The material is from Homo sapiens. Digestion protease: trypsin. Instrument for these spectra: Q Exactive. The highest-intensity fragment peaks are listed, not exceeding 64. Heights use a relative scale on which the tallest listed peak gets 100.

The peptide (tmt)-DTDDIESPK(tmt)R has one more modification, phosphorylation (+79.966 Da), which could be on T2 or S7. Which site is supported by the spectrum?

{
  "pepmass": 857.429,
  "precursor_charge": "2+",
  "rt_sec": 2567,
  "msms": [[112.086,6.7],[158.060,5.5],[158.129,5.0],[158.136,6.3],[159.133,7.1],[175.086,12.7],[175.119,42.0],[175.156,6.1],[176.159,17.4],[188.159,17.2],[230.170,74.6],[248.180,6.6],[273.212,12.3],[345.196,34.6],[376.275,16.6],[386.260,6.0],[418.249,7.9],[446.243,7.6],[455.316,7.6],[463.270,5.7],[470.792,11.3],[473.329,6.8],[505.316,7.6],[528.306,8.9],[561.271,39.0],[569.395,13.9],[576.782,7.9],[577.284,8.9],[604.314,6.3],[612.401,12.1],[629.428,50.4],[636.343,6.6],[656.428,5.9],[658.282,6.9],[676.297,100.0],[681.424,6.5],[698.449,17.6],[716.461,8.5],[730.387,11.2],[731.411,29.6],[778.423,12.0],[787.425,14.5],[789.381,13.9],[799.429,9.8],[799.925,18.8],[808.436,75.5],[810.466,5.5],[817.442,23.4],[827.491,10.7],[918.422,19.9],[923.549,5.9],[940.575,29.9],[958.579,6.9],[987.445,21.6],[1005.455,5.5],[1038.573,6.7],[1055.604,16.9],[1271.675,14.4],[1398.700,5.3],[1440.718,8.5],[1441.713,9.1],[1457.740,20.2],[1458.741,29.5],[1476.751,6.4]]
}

The assignment to S7 agrees with b(3) at 561.271, b(4) at 676.297 and b(6) at 918.422, while the assignment to T2 does not. Modified at S7: (tmt)-DTDDIES(ph)PK(tmt)R.

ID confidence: 0.99
Matched peaks: y(1) 175.119, y(3) 629.428, b(1) 345.196, b(2) 446.243, b(3) 561.271, b(4) 676.297, b(5) 789.381, b(6) 918.422, y(3)-NH3 612.401, y(4)-H3PO4 698.449, y(5)-H3PO4 827.491, y(6)-H3PO4 940.575, y(6)-H3PO4++ 470.792, y(7)-H3PO4 1055.604, y(7)-H3PO4++ 528.306, y(9)-H3PO4 1271.675, y(9)-H3PO4++ 636.343, b(4)-H2O 658.282, b(7)-H3PO4 987.445, a(2) 418.249, precursor-H3PO4++ 808.436, internal PK(tmt) 455.316, Imm-R-NH3 112.086, cleaved tag 230.170